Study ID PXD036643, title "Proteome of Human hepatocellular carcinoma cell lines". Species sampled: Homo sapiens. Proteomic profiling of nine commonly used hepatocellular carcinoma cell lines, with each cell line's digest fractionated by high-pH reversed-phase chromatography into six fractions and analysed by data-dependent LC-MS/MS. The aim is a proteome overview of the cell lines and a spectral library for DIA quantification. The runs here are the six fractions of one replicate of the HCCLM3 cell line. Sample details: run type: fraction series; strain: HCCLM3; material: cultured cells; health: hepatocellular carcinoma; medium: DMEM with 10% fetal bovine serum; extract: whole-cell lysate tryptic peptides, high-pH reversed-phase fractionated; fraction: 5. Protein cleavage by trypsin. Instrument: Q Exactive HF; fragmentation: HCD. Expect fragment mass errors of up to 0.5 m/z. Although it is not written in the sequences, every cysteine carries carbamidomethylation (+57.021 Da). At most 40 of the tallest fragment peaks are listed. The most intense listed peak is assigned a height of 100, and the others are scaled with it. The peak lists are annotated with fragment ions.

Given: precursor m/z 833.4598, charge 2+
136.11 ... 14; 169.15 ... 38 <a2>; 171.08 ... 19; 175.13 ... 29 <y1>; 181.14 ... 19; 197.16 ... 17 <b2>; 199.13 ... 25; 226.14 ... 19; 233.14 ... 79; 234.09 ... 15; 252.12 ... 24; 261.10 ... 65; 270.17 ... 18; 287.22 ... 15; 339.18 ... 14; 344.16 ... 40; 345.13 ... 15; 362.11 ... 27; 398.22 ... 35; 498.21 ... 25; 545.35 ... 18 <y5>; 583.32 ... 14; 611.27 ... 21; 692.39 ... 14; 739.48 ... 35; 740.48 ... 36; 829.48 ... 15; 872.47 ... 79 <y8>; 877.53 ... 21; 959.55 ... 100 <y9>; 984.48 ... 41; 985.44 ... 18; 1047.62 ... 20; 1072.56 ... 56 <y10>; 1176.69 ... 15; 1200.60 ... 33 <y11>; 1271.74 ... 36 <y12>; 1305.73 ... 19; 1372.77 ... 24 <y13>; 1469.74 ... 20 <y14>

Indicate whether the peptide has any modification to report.
Nope.

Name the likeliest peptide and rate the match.
1. PVPTAQLSPTEISAVR | 99%

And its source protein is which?
Nucleolar protein 4-like (NOL4L, Q96MY1), residues 393 to 408.

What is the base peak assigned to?
The m/z 959.55 peak is y9, meaning the last 9 residues (SPTEISAVR), charge 1+.